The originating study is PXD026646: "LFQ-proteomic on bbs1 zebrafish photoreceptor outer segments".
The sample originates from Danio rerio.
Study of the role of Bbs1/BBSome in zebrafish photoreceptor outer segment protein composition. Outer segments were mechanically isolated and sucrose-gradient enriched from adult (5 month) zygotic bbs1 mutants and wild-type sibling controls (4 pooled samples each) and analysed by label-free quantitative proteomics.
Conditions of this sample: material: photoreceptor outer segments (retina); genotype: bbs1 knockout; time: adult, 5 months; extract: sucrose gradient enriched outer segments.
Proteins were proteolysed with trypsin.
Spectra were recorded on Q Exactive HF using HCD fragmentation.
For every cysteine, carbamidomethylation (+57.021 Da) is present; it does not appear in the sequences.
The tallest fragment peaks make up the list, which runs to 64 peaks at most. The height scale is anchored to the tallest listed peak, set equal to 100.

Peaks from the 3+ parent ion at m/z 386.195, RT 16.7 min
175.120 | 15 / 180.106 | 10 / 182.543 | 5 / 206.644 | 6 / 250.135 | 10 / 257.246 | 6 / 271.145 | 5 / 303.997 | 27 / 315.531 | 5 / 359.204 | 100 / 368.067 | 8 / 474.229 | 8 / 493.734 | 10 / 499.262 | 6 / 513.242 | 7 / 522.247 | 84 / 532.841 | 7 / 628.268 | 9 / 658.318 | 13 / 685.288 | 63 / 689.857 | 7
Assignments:
ion	m/z
y1 +R	175.120
y3 +PS	359.204
y3^2+	180.106
y4 +D	474.229
y6 +PS	658.318
y9^2+ +GRD	493.734
y10^2+ +G	522.247
b5	499.262
b5^2+	250.135
y10-18^2+	513.242
Peptide candidates:
1. LGGRDPSDPSR | 0.99
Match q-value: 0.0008 | Protein's organism: Danio rerio | Neutral mass: 1155.563 Da | Termini: one end was not made by the enzyme | Residues whose order the peaks leave open: G3-D5, P6-S7, P9-S10